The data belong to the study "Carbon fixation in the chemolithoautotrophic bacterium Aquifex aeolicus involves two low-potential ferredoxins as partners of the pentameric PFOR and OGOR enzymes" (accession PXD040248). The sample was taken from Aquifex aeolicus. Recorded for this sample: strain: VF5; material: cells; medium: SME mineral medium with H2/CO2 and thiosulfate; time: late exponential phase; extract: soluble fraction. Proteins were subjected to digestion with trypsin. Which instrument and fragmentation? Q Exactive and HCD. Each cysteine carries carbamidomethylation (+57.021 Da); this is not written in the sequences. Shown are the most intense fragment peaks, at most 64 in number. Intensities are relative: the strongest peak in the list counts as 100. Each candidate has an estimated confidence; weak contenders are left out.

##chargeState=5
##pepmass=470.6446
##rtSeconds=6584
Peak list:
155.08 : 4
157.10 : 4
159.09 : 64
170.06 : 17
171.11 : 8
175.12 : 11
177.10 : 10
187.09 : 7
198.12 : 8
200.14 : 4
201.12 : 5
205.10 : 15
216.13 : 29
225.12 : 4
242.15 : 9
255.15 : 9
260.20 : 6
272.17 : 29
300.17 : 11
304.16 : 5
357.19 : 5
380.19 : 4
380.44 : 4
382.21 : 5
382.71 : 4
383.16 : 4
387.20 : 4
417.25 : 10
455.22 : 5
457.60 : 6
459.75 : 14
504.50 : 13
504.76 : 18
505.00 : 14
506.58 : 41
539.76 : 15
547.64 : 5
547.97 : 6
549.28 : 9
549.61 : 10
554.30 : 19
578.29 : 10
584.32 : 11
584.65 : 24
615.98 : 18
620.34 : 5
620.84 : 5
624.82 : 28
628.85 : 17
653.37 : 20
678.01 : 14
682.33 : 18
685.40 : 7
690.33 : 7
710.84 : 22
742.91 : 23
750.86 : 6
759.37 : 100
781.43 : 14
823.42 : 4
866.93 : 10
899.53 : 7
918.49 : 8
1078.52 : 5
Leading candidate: FGIWLSKPGN[Deamidated]GICHQVHLER (almost certain)
Elemental formula: C106H161N31O28S; Calculated monoisotopic mass: 2348.1848 Da; Precursor error: +0.8 ppm; Explained intensity: 69%; Bonds covered: 17 of 19; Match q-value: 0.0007; Source protein: Aconitate hydratase A (aco, O67656); Order not fixed by the main ion series: F1-G2, G11-I12
Peaks accounted for: 759.37 y13++, 159.09 imm. W, 506.58 y13+++, 216.13 SK internal, 624.82 y10++, 710.84 y12++, 653.37 y5, 554.30 y4, 682.33 y11++, 615.98 y16+++, 539.76 y8++, 205.10 b2, 459.75 y7++, 781.43 y6, 678.01 y17+++, 300.17 b3-H2O, 175.12 y1, 417.25 y3, 177.10 a2, 549.61 y14+++ iso1, 578.29 y15+++, 866.93 y15++, 549.28 y14+++, 918.49 y7, 171.11 GI internal, 198.12 SK-H2O internal, 187.09 b2-H2O, 304.16 y2, 357.19 GIW internal, 201.12 LS internal, 1078.52 y8, 382.21 y6-H2O++, 455.22 y11+++, 387.20 WLS internal, 823.42 y14++, 155.08 PG internal, 382.71 y6-NH3++